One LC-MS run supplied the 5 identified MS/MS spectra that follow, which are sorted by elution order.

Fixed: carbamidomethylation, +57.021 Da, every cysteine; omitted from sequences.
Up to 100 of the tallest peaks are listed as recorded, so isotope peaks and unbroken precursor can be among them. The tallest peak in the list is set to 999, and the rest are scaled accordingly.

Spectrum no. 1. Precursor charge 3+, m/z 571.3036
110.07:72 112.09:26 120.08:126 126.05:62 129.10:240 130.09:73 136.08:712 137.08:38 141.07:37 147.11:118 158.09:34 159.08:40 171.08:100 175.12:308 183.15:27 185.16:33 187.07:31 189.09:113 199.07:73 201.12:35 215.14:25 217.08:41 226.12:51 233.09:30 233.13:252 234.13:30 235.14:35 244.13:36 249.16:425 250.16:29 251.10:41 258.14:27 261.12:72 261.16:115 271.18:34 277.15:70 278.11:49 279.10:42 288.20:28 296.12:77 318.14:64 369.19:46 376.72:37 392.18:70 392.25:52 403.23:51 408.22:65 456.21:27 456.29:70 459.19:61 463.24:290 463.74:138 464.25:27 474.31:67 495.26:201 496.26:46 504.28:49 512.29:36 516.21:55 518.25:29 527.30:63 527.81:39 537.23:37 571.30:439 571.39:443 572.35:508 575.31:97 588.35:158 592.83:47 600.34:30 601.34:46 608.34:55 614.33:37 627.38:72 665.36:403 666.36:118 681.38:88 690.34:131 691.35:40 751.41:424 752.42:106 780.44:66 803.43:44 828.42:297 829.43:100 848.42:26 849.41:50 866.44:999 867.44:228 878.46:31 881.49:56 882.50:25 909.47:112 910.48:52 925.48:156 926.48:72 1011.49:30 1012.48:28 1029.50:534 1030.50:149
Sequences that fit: {"LQRPEGVEIDATLDR": "probable, 90%"}
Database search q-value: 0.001 | From protein: PIN2/TERF1-interacting telomerase inhibitor 1 (Pinx1, Q9CZX5) | Protein's organism: Mus musculus | Order taken from the database: L1-G6, L13-D14
Peaks accounted for:
112.09: immonium R-NH3
158.09: y1-NH3
175.12: y1
244.13: y4-NH3 2+
403.23: y3
504.28: y4
571.30: precursor 3+
575.31: y5
681.38: b6
690.34: y6
691.35: y6 13C
780.44: b7
803.43: y7
881.49: a8
882.50: a8 13C
909.47: b8
910.48: b8 13C
Another precursor seems to contribute: IYDYNSVIR (2+, m/z 571.80): b2 277.15, y2 288.20, b3 392.18, y4 474.31, y5 588.35, y6 751.41, y7 866.44, y8 1029.50

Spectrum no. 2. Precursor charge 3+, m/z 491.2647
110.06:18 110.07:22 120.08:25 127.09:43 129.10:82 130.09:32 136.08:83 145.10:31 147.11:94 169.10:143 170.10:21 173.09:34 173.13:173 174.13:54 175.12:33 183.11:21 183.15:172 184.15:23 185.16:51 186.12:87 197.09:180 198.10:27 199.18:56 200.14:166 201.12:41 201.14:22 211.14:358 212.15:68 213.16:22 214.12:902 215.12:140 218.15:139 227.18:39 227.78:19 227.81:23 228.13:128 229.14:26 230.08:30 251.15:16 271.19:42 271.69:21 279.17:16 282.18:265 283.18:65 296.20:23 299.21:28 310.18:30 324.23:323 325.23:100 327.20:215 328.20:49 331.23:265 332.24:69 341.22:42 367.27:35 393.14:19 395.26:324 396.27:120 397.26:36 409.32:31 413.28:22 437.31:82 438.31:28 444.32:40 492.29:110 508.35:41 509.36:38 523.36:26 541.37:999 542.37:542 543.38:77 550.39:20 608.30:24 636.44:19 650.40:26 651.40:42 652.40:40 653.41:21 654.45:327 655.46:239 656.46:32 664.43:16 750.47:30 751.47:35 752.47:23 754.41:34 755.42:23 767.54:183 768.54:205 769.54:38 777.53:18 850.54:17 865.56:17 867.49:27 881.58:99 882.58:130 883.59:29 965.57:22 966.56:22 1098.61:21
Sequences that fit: {"VLNDYLEDLHLK": "probable, 90%"}
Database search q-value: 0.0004 | From protein: IQ motif containing GTPase activating protein 3 (Iqgap3, F8VQ29) | Protein's organism: Mus musculus | Order taken from the database: V1-L2, D4-Y5, E7-L9, H10-L11
Peaks accounted for:
110.07: immonium H
129.10: y1-H2O
130.09: y1-NH3
136.08: immonium Y
147.11: y1
185.16: a2
213.16: b2
299.21: a3
310.18: b3-NH3
327.20: b3
328.20: b3 13C
397.26: y3
754.41: y6
755.42: y6 13C
867.49: y7

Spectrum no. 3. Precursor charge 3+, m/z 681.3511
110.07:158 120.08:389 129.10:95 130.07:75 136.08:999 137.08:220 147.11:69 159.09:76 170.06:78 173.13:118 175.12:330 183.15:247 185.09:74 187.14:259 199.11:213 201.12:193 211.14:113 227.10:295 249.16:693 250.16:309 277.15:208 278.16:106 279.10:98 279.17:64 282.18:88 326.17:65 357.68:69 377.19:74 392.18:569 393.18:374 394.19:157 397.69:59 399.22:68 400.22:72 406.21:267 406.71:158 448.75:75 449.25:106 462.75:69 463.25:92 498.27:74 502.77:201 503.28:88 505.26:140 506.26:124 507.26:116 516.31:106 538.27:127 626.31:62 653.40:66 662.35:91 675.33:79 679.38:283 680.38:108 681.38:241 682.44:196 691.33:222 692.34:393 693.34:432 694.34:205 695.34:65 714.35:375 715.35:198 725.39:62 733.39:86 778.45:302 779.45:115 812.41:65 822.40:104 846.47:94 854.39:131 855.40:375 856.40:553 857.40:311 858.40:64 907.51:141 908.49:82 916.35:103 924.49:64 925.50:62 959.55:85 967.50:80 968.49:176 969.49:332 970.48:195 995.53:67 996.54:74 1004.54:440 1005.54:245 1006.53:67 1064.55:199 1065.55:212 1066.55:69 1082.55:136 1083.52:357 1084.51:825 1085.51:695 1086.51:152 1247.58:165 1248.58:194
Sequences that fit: {"GPTEQLVSPEPEVYEIVR": "secure, 99%"}
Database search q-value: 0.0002 | From protein: Protein phosphatase 1B (Ppm1b, P36993) | Protein's organism: Mus musculus | Order taken from the database: G1-L6, P9-E10, P11-E12, E15-V17
Peaks accounted for:
136.08: immonium Y
137.08: immonium Y 13C
175.12: y1
326.17: internal PEV
502.77: y8 2+
503.28: y8 2+ 13C
516.31: y4
626.31: b6
662.35: y5-NH3
679.38: y5
680.38: y5 13C
725.39: b7
778.45: y6
779.45: y6 13C
812.41: b8
1004.54: y8
1005.54: y8 13C
1247.58: b12-NH3
1248.58: b12-NH3 13C
Another precursor seems to contribute: LYDLYWQAMR (2+, m/z 679.83): b2 277.15, y3 377.19, b3 392.18, y4 505.26, y5 691.33, y6 854.39

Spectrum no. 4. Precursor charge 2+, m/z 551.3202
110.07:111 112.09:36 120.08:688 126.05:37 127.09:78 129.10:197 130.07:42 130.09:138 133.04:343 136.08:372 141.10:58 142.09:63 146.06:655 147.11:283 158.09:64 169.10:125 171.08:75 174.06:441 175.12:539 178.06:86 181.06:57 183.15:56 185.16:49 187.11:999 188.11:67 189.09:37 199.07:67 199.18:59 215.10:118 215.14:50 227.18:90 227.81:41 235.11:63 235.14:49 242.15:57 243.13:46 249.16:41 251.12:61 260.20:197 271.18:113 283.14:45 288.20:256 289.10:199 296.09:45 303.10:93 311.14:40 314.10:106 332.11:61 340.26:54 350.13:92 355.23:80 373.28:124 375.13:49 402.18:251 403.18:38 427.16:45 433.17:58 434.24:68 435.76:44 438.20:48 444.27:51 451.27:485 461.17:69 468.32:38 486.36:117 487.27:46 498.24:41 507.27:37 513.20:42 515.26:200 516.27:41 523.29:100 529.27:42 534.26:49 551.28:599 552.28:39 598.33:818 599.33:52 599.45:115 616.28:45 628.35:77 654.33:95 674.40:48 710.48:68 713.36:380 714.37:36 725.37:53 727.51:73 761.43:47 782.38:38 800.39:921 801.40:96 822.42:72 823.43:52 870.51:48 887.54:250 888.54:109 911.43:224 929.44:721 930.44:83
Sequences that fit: {"DVCQLLILK": "secure, 99%"}
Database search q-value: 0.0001 | From protein: Growth factor receptor-bound protein 14 (Grb14, Q9JLM9) | Protein's organism: Mus musculus | Order taken from the database: D1-V2
Peaks accounted for:
129.10: y1-H2O
130.09: y1-NH3
133.04: immonium C(cam)
147.11: y1
187.11: a2
188.11: a2 13C
215.10: b2
260.20: y2
373.28: y3
375.13: b3
435.76: y7-NH3 2+
444.27: y7 2+
486.36: y4
599.45: y5
616.28: b5
710.48: y6-NH3
727.51: y6
870.51: y7-NH3
887.54: y7
888.54: y7 13C

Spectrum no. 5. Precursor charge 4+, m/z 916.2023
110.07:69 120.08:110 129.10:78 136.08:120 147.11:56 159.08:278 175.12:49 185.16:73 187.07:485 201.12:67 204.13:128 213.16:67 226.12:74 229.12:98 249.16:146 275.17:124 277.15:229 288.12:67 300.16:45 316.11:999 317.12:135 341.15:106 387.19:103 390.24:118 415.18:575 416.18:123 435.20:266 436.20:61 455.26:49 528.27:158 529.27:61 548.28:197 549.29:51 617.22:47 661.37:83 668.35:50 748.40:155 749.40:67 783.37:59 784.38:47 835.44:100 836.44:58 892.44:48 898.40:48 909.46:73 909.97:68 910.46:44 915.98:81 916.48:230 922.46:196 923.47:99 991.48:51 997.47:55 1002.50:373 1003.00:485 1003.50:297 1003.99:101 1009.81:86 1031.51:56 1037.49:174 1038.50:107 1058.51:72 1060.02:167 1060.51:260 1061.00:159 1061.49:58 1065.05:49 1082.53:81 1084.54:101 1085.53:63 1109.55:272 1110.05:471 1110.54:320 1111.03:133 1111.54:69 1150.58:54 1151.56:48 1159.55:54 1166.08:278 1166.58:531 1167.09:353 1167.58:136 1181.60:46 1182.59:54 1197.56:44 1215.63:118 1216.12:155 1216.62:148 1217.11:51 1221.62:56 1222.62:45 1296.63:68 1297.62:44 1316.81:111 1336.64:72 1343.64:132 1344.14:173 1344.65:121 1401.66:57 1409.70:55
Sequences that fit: {"LYLVFPQDPSALSDSFHHLQLFDQDSSNVVSR": "probable, 90%"}
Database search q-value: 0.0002 | From protein: TBC1 domain family member 17 (Tbc1d17, Q8BYH7) | Protein's organism: Mus musculus | Order taken from the database: L1-Y2, V4-D8, P9-L12, S13-D14, S15-L19, Q20-D23, Q24-D25, S27-S31
Peaks accounted for:
110.07: immonium H
120.08: immonium F
136.08: immonium Y
175.12: y1
249.16: a2
277.15: b2
390.24: b3
661.37: y6
748.40: y7
749.40: y7 13C
991.48: y9
1058.51: y18 2+
1084.54: b19 2+
1159.55: y20 2+
1343.64: y24 2+
1344.14: y24 2+ 13C
1344.65: y24 2+ 13C2

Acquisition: The sample analysed here came from Mus musculus. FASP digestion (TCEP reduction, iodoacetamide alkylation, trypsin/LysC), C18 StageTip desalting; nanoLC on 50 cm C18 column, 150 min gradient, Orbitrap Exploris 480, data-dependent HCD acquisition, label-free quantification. The proteins were cleaved with trypsin. For these measurements the instrument was Orbitrap Exploris 480 and fragmentation was done by HCD.